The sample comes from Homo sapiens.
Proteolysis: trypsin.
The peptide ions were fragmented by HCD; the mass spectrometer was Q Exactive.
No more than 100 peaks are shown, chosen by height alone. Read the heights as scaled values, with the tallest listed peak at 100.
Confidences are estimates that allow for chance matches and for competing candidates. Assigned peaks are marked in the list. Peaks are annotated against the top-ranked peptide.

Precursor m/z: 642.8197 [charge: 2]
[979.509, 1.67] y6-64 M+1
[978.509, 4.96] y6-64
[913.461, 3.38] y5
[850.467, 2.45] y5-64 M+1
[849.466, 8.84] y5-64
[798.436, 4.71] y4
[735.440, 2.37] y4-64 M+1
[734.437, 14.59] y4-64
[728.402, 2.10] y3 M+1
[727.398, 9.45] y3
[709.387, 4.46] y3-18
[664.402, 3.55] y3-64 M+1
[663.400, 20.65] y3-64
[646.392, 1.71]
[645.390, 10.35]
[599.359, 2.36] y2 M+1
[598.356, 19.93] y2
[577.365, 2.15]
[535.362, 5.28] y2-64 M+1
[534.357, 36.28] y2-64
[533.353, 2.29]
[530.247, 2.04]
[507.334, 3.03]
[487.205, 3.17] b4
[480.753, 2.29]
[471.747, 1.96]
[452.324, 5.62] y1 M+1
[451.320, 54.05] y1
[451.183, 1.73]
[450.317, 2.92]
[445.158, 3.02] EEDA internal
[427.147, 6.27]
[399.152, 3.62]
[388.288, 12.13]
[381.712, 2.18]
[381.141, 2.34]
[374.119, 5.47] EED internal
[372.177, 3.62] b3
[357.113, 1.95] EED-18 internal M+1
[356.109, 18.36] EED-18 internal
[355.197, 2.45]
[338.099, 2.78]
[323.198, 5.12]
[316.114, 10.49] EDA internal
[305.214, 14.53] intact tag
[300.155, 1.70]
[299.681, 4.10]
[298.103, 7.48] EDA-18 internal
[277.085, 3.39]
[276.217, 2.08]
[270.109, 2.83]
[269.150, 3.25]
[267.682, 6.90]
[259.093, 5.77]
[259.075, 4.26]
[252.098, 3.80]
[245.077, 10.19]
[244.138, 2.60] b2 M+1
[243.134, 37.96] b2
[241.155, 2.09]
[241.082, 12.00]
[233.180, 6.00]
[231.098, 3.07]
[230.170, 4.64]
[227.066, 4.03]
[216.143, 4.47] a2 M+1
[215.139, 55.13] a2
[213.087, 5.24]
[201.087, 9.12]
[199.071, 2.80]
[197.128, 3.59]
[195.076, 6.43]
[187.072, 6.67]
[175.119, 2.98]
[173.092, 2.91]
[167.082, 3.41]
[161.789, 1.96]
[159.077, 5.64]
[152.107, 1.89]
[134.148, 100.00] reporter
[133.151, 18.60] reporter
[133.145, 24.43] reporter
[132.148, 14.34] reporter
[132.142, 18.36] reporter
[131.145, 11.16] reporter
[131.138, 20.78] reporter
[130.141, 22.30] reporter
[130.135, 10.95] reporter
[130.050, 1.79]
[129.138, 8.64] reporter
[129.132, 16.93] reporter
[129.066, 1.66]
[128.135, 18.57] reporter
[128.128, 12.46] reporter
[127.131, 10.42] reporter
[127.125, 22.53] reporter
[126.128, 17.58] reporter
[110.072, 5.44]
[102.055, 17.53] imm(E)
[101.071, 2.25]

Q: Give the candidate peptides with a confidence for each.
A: LEEDAEM(ox)K(tmtpro) [secure, 99%]

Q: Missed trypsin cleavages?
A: It has none.

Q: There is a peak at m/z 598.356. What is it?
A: The peak at m/z 598.356 is the ion y2, which here means the last 2 residues (MK), charge 1+.